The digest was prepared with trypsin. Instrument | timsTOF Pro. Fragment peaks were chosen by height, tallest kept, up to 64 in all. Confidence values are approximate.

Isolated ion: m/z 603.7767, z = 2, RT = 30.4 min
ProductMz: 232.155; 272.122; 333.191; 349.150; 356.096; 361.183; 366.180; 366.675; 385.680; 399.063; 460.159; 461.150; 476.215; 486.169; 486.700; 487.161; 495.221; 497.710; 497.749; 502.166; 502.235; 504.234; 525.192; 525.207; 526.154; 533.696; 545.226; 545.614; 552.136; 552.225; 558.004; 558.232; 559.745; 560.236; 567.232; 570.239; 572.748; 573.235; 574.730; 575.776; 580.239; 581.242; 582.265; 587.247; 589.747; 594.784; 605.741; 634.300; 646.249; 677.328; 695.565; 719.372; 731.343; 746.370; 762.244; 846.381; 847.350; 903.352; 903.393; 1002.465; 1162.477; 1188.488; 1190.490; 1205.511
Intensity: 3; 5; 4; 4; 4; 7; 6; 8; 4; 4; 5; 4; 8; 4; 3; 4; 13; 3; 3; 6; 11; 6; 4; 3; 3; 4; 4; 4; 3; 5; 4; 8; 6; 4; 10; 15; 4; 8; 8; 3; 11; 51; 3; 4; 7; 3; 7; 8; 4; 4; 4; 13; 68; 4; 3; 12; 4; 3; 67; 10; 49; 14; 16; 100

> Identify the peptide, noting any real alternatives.
GFVGDPDWTGR, 0.99

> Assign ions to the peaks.
* 333.191 = y3
* 634.300 = y5
* 731.343 = y6
* 366.180 = y6^2
* 846.381 = y7
* 903.393 = y8
* 1002.465 = y9
* 361.183 = b4
* 476.215 = b5
* 502.235 = y4-17
* 594.784 = prec-18^2

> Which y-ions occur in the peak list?
y3, y5, y6, y7, y8 and y9.

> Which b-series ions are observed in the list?
b4 and b5.

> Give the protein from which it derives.
TonB-dependent outer membrane receptor (CCNA_01155, A0A0H3C8S1), residues 856 to 866.